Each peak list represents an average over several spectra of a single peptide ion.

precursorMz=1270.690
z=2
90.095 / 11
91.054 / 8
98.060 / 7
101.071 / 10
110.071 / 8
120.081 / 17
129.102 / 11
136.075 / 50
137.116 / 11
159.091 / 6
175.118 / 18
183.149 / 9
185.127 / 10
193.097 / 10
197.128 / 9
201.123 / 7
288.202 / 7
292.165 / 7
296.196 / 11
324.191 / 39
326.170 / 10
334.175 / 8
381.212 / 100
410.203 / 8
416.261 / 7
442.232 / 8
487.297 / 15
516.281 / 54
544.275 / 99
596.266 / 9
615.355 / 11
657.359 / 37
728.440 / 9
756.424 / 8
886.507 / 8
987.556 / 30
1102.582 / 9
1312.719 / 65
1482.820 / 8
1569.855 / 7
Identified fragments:
| m/z | ion |
|---|---|
| 381.212 | b4 |
| 544.275 | b5 |
| 1312.719 | y12 |
| 516.281 | a5 |
| 136.075 | imm(Y) |
| 324.191 | b3 |
| 657.359 | b6 |
| 987.556 | y9 |
| 175.118 | y1 |
| 487.297 | y4 |
| 615.355 | y5 |
| 296.196 | a3 |
| 101.071 | imm(Q) |
| 185.127 | internal AL |
| 326.170 | internal PLD |
| 728.440 | y6 |
| 197.128 | a2 |
| 1102.582 | y10 |
| 756.424 | b7 |
| 334.175 | internal GYL |
| 1482.820 | y14 |
| 886.507 | y8 |
| 1569.855 | y15 |
| 288.202 | y2 |
| 416.261 | y3 |
Best candidate: Q[-17.0265]LVGYLVSQSGLPLDTSALQAQLR, very strong, 99%
Modified residues: cyclisation to pyroglutamate on Q1
Molecular formula: C113H186N30O36
Monoisotopic mass: 2539.3646 Da
Matched intensity: 82%
Source protein: Enterobactin synthase component F (entF, P11454)
Species: Escherichia coli
Stretches of unproven order: Q1-V3, S8-Q9, G11-L12, P13-L14, S17-A18

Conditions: Sample from Escherichia coli. The experiment used HCD for fragmentation.